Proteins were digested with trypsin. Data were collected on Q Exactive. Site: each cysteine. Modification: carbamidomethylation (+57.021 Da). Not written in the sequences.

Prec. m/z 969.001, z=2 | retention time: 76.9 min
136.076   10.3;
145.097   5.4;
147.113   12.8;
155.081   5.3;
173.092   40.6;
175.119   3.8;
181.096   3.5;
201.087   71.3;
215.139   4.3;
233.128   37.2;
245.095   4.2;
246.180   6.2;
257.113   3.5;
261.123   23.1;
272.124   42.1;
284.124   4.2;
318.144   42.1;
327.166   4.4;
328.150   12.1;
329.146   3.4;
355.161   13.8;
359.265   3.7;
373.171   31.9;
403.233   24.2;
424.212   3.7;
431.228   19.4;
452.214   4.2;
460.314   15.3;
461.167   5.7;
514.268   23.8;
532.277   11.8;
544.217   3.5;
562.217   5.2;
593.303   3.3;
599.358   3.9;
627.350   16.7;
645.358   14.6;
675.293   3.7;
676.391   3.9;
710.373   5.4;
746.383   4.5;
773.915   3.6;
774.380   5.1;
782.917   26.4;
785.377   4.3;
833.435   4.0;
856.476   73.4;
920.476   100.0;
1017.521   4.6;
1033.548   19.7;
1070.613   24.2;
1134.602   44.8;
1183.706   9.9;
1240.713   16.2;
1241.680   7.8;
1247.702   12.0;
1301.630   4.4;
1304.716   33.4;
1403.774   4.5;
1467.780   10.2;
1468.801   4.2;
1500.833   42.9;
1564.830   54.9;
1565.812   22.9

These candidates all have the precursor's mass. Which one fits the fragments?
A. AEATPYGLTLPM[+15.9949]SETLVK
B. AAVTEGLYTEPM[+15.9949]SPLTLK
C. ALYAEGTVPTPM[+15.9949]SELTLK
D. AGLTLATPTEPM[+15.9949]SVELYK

The peptide is AEATPYGLTLPM[+15.9949]SETLVK (A). Matched fragment ions of the b and y series: 18 for A, 1 for B, 1 for C and 1 for D.

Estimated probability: 99%
Peak identities: 136.076 (imm Y) | 147.113 (y1) | 173.092 (a2) | 201.087 (b2) | 215.139 (internal-LT) | 233.128 (internal-PY-CO) | 245.095 (internal-PM[+15.9949]) | 246.180 (y2) | 261.123 (internal-PY) | 272.124 (b3) | 318.144 (internal-PYG) | 355.161 (b4-H2O) | 359.265 (y3) | 373.171 (b4) | 431.228 (internal-PYGL) | 452.214 (b5-H2O) | 460.314 (y4) | 461.167 (internal-PM[+15.9949]SE) | 532.277 (internal-PYGLT) | 562.217 (internal-PM[+15.9949]SET) | 645.358 (internal-PYGLTL) | 676.391 (y6) | 773.915 (y14-H2O 2+) | 782.917 (y14 2+) | 785.377 (b8-H2O) | 833.435 (y15 2+) | 856.476 (y8-CH4SO) | 920.476 (y8) | 1017.521 (b10) | 1033.548 (y9) | 1070.613 (y10-CH4SO) | 1134.602 (y10) | 1240.713 (y12-CH4SO) | 1247.702 (y11) | 1304.716 (y12) | 1403.774 (y13-CH4SO) | 1467.780 (y13) | 1500.833 (y14-CH4SO) | 1564.830 (y14)